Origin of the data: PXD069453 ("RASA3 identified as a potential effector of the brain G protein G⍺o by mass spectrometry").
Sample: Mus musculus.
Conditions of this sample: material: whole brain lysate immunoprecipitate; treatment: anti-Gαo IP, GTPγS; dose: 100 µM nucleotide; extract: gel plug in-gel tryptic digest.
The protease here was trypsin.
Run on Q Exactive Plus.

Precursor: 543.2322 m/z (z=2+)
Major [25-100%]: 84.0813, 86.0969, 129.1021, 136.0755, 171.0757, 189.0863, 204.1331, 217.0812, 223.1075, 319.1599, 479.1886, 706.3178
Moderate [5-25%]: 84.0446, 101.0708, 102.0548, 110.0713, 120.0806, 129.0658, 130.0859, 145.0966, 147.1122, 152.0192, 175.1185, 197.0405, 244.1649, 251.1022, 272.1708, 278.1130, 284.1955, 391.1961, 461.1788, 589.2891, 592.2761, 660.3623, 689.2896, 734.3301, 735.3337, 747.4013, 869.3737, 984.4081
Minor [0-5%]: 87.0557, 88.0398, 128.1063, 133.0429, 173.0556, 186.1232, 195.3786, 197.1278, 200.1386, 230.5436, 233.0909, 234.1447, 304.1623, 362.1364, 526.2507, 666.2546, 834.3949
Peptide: TDYNLC(cam)N(deam)GK
Probability correct: 0.99
Could also be: none
Mods: carbamidomethylation on C6 and deamidation on N7
Molecular formula: C44H68N12O18S
Monoisotopic mass: 1084.4495 Da
Precursor mass error: +0.3 ppm
Bond coverage: 8 of 8
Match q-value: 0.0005
Protein match: Calcium-dependent secretion activator 1 (Cadps, Q80TJ1)
Species: Mus musculus
Order taken from the database: none
Fragment ions: imm K-NH3 (84.08) | imm L/I (86.10) | imm N (87.06) | imm D (88.04) | y1-H2O (129.10) | y1-NH3 (130.09) | imm C(cam) (133.04) | imm Y (136.08) | y1 (147.11) | internal N(deam)G (173.06) | y2-H2O (186.12) | a2 (189.09) | y2 (204.13) | b2 (217.08) | internal YN (278.11) | y3 (319.16) | b3-H2O (362.14) | internal YNL (391.20) | y4-H2O (461.18) | y4 (479.19) | y5 (592.28) | y6-NH3 (689.29) | y6 (706.32) | y7 (869.37) | y8 (984.41)